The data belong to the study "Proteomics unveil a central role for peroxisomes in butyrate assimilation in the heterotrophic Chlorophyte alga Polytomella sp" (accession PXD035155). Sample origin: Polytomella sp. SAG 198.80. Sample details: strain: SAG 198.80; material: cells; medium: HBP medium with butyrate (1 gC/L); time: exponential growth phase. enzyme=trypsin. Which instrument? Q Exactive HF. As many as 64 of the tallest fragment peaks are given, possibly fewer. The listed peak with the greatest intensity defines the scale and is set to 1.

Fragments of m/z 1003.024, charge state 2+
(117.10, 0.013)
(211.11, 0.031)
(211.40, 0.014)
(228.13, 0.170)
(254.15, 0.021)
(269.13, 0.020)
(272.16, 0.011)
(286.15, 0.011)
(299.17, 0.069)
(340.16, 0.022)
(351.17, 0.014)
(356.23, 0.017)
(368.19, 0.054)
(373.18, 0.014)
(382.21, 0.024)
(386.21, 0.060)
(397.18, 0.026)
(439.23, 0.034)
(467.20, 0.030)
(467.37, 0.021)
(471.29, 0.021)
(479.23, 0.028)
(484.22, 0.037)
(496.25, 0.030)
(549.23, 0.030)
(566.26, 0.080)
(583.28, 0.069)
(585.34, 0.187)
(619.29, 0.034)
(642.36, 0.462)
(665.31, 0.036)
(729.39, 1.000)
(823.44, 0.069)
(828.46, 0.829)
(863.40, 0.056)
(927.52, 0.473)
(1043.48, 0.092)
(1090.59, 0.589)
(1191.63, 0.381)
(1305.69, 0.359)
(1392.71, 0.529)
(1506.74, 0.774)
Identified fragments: y7 = 729.39; y8 = 828.46; y14 = 1506.74; y10 = 1090.59; y13 = 1392.71; y9 = 927.52; y6 = 642.36; y11 = 1191.63; y12 = 1305.69; y5 = 585.34; b2 = 228.13; b3 = 299.17; b4 = 386.21; b4-H2O = 368.19; PNQV internal = 439.23; b2-NH3 = 211.11; GPNQ internal = 397.18; PNQ internal = 340.16; ASL-H2O internal = 254.15; GPN internal = 269.13; ASL internal = 272.16
Assignment: VQASLNSNTYVVSGPNQVK - 99%
Chemical formula: C86H141N25O30 | Monoisotopic mass: 2004.0276 Da | Cleavages seen: 13 of 18 | Protein: Nascent polypeptide-associated complex subunit beta (PPAR00522_LOCUS12989, A0A6U0WIK2) | Residues: 73-91 | Residues whose order the peaks leave open: V1-Q2, P15-K19